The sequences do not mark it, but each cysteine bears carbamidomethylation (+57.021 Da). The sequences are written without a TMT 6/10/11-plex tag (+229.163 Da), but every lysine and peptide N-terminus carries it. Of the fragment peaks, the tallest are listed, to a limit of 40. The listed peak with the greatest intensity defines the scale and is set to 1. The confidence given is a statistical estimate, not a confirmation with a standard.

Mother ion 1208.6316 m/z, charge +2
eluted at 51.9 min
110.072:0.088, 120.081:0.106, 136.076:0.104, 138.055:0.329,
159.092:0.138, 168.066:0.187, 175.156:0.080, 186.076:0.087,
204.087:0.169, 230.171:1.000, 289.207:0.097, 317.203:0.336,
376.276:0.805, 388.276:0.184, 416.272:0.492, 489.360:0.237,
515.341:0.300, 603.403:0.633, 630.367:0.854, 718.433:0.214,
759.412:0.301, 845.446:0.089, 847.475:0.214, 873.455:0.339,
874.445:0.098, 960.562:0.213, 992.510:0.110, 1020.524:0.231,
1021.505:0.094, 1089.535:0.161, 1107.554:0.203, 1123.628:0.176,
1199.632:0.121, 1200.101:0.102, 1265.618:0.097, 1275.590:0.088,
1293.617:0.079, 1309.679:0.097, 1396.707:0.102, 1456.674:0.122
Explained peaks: 120.081 F immonium | 136.076 Y immonium | 159.092 W immonium | 230.171 cleaved tag | 289.207 a(1) | 317.203 b(1) | 376.276 y(1) | 388.276 a(2) | 416.272 b(2) | 489.360 y(2) | 515.341 b(3) | 603.403 y(3) | 630.367 b(4) | 718.433 y(4) | 759.412 b(5) | 847.475 y(5) | 873.455 b(6) | 960.562 y(6) | 1020.524 b(7) | 1089.535 b(8)-H2O | 1107.554 b(8) | 1123.628 y(7) | 1199.632 p-H2O++ | 1200.101 p-NH3++
Peptide matches:
- SVVDENFSWYLEDNIK (99%)
Modifications: only the fixed ones
Error: +5.1 ppm
Bonds covered: 15 of 15
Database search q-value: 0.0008
Protein: Ceruloplasmin (CP, P00450)
Location: 222-237
Cleavage: one end was not made by the enzyme
Order not fixed by the main ion series: none

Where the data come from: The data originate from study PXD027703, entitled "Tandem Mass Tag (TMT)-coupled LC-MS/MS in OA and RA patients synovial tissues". The sample was sourced from Homo sapiens. Digested with trypsin. Measured on Q Exactive (HCD).